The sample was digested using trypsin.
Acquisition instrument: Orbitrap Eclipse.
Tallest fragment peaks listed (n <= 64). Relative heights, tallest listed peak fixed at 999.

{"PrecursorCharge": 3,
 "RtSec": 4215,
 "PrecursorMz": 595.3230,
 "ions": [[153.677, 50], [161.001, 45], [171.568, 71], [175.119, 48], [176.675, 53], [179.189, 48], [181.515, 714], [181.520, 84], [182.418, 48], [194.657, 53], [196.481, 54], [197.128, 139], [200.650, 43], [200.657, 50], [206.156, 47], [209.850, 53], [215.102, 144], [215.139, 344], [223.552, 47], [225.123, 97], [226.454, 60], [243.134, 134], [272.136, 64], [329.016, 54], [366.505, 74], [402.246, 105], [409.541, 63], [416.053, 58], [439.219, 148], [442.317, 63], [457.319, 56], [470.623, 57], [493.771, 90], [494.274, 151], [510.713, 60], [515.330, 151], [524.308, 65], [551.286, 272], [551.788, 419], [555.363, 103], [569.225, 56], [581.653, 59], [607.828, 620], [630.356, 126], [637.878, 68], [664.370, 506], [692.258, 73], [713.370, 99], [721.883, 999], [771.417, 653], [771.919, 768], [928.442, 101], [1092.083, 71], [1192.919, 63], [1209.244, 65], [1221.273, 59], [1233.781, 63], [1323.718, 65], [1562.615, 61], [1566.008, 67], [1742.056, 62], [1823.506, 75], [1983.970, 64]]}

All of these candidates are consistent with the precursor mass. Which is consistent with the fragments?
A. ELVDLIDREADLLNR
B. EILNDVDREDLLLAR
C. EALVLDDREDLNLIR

Option: A; peptide: ELVDLIDREADLLNR.

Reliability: 99%
Assigned peaks:
y1 175.119
internal VD 215.102
a2 215.139
b2-H2O 225.123
b2 243.134
y2-NH3 272.136
y3 402.246
b4-H2O 439.219
y8++ 493.771
y4 515.330
y9++ 551.286
y10++ 607.828
y5 630.356
y11++ 664.370
y12-NH3++ 713.370
y12++ 721.883
y13++ 771.417
y13++ iso1 771.919